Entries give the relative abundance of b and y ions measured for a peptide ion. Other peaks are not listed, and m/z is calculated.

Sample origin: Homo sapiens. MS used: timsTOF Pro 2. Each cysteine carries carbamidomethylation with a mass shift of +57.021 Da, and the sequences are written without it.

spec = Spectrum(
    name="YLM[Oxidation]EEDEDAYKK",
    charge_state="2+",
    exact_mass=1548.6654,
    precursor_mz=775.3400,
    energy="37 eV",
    mz=np.array([275.208,277.155,424.190,438.271,509.308,553.233,624.335,682.275,753.378,797.302,868.405,997.447,1041.372,1112.409,1126.490,1273.525,1275.472,1386.609]),
    intensity=np.array([744,715,813,685,999,539,421,274,539,490,744,764,500,460,558,421,206,460]),
    ann=["y2","b2","b3","y3","y4","b4","y5","b5","y6","b6","y7","y8","b8","b9","y9","y10","b10","y11"]
)

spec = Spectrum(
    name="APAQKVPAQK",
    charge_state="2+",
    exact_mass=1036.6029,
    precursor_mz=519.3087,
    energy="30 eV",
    mz=np.array([346.208,368.193,443.261,496.288,542.330,595.356,670.425,692.409,869.520,966.573]),
    intensity=np.array([471,298,999,288,624,509,327,211,106,317]),
    ann=["y3","b4","y4","b5","y5","b6","y6","b7","y8","y9"]
)

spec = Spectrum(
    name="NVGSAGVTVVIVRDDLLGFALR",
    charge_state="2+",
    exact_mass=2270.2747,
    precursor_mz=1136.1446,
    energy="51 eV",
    mz=np.array([506.309,585.299,789.498,884.484,1019.552,1252.737,1274.722,1367.764,1482.791]),
    intensity=np.array([147,558,999,676,309,147,367,367,206]),
    ann=["y4","b7","y7","b10","y9","b13","y11","b14","b15"]
)

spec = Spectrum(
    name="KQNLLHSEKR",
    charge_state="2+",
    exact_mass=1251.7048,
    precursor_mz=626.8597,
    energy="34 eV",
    mz=np.array([656.347,882.516,996.559,1078.600,1124.617]),
    intensity=np.array([563,538,640,999,256]),
    ann=["y5","y7","y8","b9","y9"]
)

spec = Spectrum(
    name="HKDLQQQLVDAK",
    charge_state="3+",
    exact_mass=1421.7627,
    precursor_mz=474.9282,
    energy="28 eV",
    mz=np.array([218.150,311.669,333.177,375.698,381.188,432.245,439.728,465.256,494.272,496.270,545.329,622.331,673.388,750.389,801.446,878.448]),
    intensity=np.array([685,790,302,465,558,848,999,779,616,116,627,534,314,302,128,581]),
    ann=["y2","b5 2+","y3","b6 2+","b3","y4","b7 2+","y8 2+","b4","b8 2+","y5","b5","y6","b6","y7","b7"]
)

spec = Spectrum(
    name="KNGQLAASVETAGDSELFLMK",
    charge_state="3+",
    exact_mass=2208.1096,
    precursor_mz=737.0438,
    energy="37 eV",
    mz=np.array([271.158,278.153,385.711,391.237,428.225,499.767,520.260,538.306,541.309,550.291,555.779,612.346,651.390,683.383,770.416,780.432,867.464,869.484,982.491,998.527,1039.513,1099.574,1110.550,1211.598,1340.640,1342.660]),
    intensity=np.array([758,482,369,312,376,298,220,808,595,149,425,574,602,737,553,156,184,843,701,333,999,468,645,92,99,397]),
    ann=["b5 2+","y2","b8 2+","y3","b4","b10 2+","y9 2+","y4","b5","b11 2+","y10 2+","b6","y5","b7","b8","y6","y7","b9","y8","b10","y9","b11","y10","y11","y12","b14"]
)

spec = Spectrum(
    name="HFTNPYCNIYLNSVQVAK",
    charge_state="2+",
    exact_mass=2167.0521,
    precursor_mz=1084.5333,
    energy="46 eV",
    mz=np.array([285.135,386.182,500.225,597.278,745.420,760.341,920.372,1147.499,1310.562,1668.841]),
    intensity=np.array([939,799,999,200,679,599,519,440,220,679]),
    ann=["b2","b3","b4","b5","y7","b6","b7","b9","b10","y14"]
)